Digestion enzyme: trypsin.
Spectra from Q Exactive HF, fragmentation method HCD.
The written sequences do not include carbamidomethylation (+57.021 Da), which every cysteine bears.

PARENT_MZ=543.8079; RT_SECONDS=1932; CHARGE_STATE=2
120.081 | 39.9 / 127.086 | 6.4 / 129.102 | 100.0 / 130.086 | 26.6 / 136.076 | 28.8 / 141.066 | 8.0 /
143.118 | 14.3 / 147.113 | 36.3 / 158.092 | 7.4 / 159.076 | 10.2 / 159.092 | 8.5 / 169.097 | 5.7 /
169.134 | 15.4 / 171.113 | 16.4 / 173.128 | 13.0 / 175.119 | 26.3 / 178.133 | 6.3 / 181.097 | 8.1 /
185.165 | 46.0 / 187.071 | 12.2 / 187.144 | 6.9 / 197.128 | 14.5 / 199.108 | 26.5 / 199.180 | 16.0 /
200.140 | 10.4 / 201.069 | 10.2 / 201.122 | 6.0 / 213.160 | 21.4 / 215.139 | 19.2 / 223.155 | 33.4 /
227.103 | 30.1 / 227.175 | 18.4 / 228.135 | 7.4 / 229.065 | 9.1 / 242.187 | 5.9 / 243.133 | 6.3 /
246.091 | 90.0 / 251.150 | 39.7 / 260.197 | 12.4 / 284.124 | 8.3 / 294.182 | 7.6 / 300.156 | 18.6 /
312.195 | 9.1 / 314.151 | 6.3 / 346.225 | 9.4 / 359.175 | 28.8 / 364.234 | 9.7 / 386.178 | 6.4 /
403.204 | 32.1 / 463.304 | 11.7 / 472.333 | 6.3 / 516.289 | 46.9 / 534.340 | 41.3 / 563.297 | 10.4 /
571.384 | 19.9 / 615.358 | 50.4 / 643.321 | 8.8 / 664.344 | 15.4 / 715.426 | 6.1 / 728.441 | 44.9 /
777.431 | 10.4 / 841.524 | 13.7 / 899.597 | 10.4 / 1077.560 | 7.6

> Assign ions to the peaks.
m/z 246.091: b2
m/z 615.358: y7
m/z 516.289: y6
m/z 728.441: y8
m/z 403.204: y5
m/z 359.175: b3
m/z 175.119: y1
m/z 841.524: y9
m/z 229.065: b2-NH3
m/z 228.135: int IGG
m/z 158.092: y1-NH3
m/z 386.178: y5-NH3

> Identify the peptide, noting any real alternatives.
{"MNILVIGGGGR": 0.99}
Looks chimeric with: HLLVAPVSLKPTLLK [z=3] - y1 147.113, b2 251.150, y2 260.197, b3 364.234, b4 463.304, b5 534.340, y5 571.384, y8 899.597